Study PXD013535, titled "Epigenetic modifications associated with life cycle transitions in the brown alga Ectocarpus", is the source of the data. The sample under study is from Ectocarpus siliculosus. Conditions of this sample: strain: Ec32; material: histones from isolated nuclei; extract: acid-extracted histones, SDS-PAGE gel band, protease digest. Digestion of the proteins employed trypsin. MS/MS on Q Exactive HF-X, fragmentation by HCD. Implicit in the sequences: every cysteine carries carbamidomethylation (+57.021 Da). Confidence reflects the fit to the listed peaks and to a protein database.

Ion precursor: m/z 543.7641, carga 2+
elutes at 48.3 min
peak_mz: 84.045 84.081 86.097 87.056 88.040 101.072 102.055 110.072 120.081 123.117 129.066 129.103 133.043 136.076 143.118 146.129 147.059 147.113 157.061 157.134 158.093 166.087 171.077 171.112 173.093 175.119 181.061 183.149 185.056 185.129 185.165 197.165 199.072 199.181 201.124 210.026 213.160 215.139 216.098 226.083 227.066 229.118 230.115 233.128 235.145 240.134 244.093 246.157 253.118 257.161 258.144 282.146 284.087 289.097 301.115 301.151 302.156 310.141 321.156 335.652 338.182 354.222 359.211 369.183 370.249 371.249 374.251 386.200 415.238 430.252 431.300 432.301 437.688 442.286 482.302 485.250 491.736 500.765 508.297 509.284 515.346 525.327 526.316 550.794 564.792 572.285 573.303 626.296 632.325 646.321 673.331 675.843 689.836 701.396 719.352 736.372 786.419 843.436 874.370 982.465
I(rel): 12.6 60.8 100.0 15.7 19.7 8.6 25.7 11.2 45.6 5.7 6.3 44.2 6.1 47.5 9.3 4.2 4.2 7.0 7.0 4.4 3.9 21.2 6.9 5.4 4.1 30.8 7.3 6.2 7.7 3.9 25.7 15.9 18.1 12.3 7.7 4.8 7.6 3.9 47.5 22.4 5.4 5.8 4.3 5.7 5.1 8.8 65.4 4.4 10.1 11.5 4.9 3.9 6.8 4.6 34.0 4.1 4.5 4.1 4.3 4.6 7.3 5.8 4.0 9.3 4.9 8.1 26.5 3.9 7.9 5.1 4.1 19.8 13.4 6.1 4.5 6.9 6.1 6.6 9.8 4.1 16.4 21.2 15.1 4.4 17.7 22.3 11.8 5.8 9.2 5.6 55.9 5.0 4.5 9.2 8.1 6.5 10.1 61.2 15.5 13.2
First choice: NEGITSFYR
Assignment confidence: firm
Modified residues: none
Precursor mass error: -0.5 ppm
Cleavages seen: 7 of 8
Source protein: Similar to Solute carrier family 25 (Mitochondrial carrier citrate transporter), member 1 (Esi_0166_0030, D7FMB0)
Protein's organism: Ectocarpus siliculosus
Neutral mass: 1085.514 Da
Assigned peaks: 175.119 y1 | 338.182 y2 | 485.250 y3 | 572.285 y4 | 673.331 y5 | 786.419 y6 | 843.436 y7 | 244.093 b2 | 301.115 b3 | 158.093 y1-NH3 | 321.156 y2-NH3 | 226.083 b2-H2O | 227.066 b2-NH3 | 284.087 b3-NH3 | 87.056 a1 | 216.098 a2 | 143.118 internal-GI-CO | 171.112 internal-GI | 215.139 internal-IT | 84.045 imm E-H2O | 86.097 imm L/I | 102.055 imm E | 120.081 imm F | 136.076 imm Y